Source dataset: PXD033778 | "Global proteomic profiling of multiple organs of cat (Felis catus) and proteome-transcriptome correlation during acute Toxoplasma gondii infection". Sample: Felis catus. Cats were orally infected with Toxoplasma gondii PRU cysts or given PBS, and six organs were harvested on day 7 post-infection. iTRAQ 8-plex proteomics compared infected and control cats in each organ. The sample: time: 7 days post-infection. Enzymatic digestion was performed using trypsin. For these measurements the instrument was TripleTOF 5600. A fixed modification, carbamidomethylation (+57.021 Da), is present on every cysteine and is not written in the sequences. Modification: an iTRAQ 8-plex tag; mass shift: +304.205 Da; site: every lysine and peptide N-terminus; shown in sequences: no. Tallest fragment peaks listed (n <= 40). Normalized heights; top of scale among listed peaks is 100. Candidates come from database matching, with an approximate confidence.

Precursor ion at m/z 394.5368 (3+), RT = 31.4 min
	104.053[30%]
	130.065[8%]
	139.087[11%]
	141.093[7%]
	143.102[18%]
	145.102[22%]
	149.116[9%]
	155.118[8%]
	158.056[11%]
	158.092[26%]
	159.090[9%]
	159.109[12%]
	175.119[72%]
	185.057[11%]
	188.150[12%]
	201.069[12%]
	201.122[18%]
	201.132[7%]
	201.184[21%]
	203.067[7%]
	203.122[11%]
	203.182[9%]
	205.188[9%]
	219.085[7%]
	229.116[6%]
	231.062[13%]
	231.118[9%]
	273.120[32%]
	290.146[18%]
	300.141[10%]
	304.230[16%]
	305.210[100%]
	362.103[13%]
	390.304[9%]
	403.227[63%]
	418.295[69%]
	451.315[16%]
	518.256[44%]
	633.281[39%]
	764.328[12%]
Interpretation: IMDDLDR, probability 0.95
Precursor mass error: -15.1 ppm
Cleavages seen: 6 of 6
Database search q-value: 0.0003
Observed mass: 1180.589 Da
Peaks accounted for:
	104.053[30%] = Imm-M
	130.065[8%] = ?
	139.087[11%] = ?
	141.093[7%] = ?
	143.102[18%] = ?
	145.102[22%] = ?
	149.116[9%] = ?
	155.118[8%] = ?
	158.056[11%] = ?
	158.092[26%] = y1-NH3
	159.090[9%] = ?
	159.109[12%] = ?
	175.119[72%] = y1
	185.057[11%] = ?
	188.150[12%] = ?
	201.069[12%] = ?
	201.122[18%] = internal DL-CO
	201.132[7%] = ?
	201.184[21%] = ?
	203.067[7%] = internal DD-CO
	203.122[11%] = ?
	203.182[9%] = ?
	205.188[9%] = ?
	219.085[7%] = ?
	229.116[6%] = internal DL
	231.062[13%] = internal DD
	231.118[9%] = ?
	273.120[32%] = y2-NH3
	290.146[18%] = y2
	300.141[10%] = ?
	304.230[16%] = ?
	305.210[100%] = tag ion
	362.103[13%] = internal MDD
	390.304[9%] = a1
	403.227[63%] = y3
	418.295[69%] = b1
	451.315[16%] = ?
	518.256[44%] = y4
	633.281[39%] = y5
	764.328[12%] = y6